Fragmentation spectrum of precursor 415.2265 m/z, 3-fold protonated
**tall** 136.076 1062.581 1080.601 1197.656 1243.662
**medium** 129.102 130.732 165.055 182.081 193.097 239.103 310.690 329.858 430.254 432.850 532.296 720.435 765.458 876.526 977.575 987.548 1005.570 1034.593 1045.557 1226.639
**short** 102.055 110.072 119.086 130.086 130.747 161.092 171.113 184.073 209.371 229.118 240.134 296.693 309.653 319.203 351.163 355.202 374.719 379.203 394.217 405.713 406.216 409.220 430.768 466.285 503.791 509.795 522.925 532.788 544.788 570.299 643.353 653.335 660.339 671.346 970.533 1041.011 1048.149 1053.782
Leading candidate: RLRGHQKEGY
ID confidence: 0.99
Competing matches: n/a
Chemical formula: C53H86N20O15; Precursor error: -0.4 ppm; Bond coverage: 5 of 9; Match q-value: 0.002; Residues the ladder does not order: R1-H5
Interpreted peaks: 102.055: immonium E; 110.072: immonium H; 136.076: immonium Y; 182.081: y1; 239.103: y2; 310.690: b5 2+; 374.719: b6 2+; 394.217: HQK internal; 409.220: parent-H2O 3+; 430.254: b7-NH3 2+; 466.285: b4-NH3; 876.526: b7; 977.575: a8; 987.548: b8-H2O; 1005.570: b8; 1034.593: a9; 1045.557: b9-NH3; 1062.581: b9; 1243.662: parent

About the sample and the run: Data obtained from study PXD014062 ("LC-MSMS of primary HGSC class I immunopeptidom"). Organism(s): Homo sapiens. The sample: material: ovarian tumor tissue; clinical group: high-grade serous ovarian carcinoma; extract: MHC class I immunoprecipitated peptides (W6/32). There was no protease digestion in this experiment. The instrument used was Q Exactive HF.